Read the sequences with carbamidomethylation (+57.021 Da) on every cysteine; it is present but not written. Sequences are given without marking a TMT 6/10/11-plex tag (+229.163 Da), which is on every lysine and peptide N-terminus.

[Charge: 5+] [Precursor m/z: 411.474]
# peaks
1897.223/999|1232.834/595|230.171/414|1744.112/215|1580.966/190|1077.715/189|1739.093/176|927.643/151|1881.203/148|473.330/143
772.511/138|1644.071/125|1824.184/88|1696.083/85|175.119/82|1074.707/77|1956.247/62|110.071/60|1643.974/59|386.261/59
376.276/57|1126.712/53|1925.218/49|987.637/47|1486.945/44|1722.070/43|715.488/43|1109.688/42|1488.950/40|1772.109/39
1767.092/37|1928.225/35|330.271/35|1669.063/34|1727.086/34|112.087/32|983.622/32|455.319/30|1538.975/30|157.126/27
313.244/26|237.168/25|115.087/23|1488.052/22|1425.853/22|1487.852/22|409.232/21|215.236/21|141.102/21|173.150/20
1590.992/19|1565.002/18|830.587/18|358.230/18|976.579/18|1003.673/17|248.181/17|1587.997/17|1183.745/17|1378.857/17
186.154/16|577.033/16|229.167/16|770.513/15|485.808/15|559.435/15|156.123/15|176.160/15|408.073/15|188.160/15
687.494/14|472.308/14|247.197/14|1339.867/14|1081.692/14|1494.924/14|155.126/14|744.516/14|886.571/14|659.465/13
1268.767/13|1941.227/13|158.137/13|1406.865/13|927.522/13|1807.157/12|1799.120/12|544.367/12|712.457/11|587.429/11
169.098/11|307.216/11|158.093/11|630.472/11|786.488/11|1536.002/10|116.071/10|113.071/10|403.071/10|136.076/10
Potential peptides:
1. QKGPTRPKPK (prob. 90%)
PTMs: only the fixed ones
Molecular formula: C82[13C]16H169N21[15N]4O21
Calculated monoisotopic mass: 2052.3343 Da
Matched intensity: 21%
Backbone bonds with an ion: 8 of 9
Organism: Homo sapiens
Peak annotations: immonium R-NH3 at 112.087 | intact tag at 230.171 | y2^2 at 237.168 | b1 at 358.230 | y1 at 376.276 | p-NH3^5 at 408.073 | y2-H2O at 455.319 | y2 at 473.330 | b5^2 at 485.808 | a2 at 687.494 | b2 at 715.488 | a3 at 744.516 | b3 at 772.511 | y3 at 830.587 | y4 at 927.643 | b6-NH3 at 1109.688 | b6 at 1126.712

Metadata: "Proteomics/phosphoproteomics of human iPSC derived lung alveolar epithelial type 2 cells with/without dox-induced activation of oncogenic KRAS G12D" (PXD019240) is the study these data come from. Sample: Homo sapiens. Sample conditions: strain: iPSC line with NKX2-1 GFP and SFTPC tdTomato reporters; material: iPSC-derived alveolar epithelial type 2 cells; genotype: doxycycline-inducible KRAS G12D in AAVS1; extract: phosphopeptide enrichment; tmt mix: doxycycline vs vehicle. Digestion: trypsin. These spectra were measured on Q Exactive HF-X. The software merged each recognised isotope cluster into one peak at charge 1.